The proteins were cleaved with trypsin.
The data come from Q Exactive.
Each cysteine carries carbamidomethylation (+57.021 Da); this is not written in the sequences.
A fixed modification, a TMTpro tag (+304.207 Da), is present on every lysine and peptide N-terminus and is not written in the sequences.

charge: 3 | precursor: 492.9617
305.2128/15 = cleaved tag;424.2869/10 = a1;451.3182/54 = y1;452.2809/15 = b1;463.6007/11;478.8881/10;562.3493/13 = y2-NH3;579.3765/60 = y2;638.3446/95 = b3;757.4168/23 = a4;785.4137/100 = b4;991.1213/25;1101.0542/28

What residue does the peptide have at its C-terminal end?
Lysine, K.

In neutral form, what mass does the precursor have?
1475.863 Da, the result of (m/z minus 1.00728) times 3.

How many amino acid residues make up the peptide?
The peptide has 7 residues.

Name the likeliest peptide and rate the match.
FEGFIQK
How sure: 99%
Close rivals: n/a

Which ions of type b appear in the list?
b1, b3 and b4.